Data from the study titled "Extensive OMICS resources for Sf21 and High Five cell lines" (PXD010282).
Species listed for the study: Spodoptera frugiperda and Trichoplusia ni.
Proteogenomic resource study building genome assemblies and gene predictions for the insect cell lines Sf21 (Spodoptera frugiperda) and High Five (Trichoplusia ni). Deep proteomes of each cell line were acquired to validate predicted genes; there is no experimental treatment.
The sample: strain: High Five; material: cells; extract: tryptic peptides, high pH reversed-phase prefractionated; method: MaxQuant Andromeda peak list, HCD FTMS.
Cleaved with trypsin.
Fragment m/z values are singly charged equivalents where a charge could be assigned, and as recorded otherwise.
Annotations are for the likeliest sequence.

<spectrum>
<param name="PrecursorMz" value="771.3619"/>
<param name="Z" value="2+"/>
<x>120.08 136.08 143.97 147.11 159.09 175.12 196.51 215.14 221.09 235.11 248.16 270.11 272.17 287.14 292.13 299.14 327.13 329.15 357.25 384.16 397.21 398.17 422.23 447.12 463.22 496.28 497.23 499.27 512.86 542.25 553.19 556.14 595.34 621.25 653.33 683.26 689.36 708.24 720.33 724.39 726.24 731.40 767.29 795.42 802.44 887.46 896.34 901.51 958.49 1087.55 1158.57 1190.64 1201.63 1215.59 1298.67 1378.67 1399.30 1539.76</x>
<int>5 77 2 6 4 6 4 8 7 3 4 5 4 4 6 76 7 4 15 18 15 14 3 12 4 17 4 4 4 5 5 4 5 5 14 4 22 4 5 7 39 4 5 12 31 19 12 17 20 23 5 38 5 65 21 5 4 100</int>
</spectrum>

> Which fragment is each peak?
ion	m/z
immonium Y	136.08
a2	299.14
y11	1215.59
y9	1087.55
y8	958.49
y7	887.46
b3	384.16
y4	496.28
y3	397.21
y6	724.39
b2	327.13
internal YG	221.09
internal YGA	292.13
y1	147.11
y5	595.34
y12	1378.67
y10	1158.57
internal GAEA	329.15

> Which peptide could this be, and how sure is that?
YYGAEAYEVVSYK (prob. 0.99)

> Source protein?
ATP-binding cassette sub-family B member 6 (LOC113499081, A0A7E5W4Q1, Trichoplusia ni), residues 447 to 459.